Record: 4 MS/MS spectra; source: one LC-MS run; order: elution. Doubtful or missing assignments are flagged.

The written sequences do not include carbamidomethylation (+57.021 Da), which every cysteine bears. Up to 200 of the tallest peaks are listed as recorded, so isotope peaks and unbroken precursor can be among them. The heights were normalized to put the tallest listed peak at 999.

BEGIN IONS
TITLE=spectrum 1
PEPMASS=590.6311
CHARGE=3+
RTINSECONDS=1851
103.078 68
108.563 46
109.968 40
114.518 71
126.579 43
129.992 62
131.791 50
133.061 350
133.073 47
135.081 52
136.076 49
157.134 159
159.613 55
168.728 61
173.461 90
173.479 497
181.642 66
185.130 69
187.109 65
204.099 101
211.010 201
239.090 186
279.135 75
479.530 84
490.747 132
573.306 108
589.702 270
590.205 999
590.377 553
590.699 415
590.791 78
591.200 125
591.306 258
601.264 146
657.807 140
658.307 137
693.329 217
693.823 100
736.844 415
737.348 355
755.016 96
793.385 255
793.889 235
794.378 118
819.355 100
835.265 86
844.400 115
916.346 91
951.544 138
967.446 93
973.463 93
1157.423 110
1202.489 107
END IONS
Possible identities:
* ALLSALNDGASNHSGSQK (90%)
Molecular formula: C72H120N24O28 | Neutral mass: 1768.871 Da
Annotated peaks: 844.400 -> y8 | 601.264 -> y12^2 | 657.807 -> y13^2 | 693.329 -> y14^2 | 736.844 -> y15^2 | 793.385 -> y16^2 | 185.130 -> b2 | 157.134 -> a2 | 658.307 -> y13^2+i | 737.348 -> y15^2+i | 793.889 -> y16^2+i

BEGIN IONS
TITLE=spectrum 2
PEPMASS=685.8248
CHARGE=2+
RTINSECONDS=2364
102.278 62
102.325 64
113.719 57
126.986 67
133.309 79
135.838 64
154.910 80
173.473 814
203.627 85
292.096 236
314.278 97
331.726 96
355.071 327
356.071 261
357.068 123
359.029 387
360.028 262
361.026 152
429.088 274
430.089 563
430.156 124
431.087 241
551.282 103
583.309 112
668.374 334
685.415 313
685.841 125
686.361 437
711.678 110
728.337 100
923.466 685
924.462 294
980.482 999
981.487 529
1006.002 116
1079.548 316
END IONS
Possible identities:
* GSM[+15.9949]VGPFQDAAFK (90%)
Molecular formula: C61H91N15O19S | Neutral mass: 1369.635 Da
Annotated peaks: 551.282 -> y5 | 923.466 -> y8 | 980.482 -> y9 | 1079.548 -> y10 | 292.096 -> b3 | 924.462 -> y8+i | 981.487 -> y9+i

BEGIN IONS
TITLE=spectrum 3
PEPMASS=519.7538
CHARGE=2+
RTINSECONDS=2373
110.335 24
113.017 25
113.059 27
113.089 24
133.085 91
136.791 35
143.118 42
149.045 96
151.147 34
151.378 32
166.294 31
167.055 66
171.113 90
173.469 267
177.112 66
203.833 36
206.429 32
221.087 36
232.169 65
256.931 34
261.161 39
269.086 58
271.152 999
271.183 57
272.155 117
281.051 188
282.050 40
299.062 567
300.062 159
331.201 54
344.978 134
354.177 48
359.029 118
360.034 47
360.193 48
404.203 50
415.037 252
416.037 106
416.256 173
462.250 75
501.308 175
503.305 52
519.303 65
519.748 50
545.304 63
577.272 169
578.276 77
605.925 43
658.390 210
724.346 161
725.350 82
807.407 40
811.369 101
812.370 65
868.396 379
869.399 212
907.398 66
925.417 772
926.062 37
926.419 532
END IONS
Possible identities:
* LGGSFDWTR (99%)
Molecular formula: C47H67N13O14 | Neutral mass: 1037.493 Da
Annotated peaks: 462.250 -> y3 | 724.346 -> y5 | 811.369 -> y6 | 868.396 -> y7 | 925.417 -> y8 | 171.113 -> b2 | 577.272 -> b6 | 907.398 -> y8-18 | 143.118 -> a2 | 578.276 -> b6+i | 725.350 -> y5+i | 812.370 -> y6+i | 869.399 -> y7+i | 926.419 -> y8+i

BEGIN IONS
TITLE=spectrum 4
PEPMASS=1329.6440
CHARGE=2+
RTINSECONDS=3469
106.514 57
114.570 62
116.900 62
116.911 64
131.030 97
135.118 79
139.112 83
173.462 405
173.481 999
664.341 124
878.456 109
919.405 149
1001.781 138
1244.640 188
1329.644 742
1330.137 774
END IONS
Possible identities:
* SSSKPSETDLLVAQCLYDLETSSK (60%)
Neutral mass: 2657.273 Da
Annotated peaks: 664.341 -> y6 | 919.405 -> b9 | 1244.640 -> b12 | 1329.644 -> precursor^2 | 1330.137 -> precursor^2+i

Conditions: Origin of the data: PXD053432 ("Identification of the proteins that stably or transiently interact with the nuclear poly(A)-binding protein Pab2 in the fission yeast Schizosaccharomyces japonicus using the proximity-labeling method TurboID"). Taxonomy: Schizosaccharomyces japonicus. Conditions of this sample: material: vegetative cells; genotype: parental strain (untagged); treatment: no bait (parental control); extract: streptavidin enrichment of biotinylated proteins. The protease here was trypsin. The measurements used Orbitrap Fusion as the mass spectrometer and HCD for fragmentation.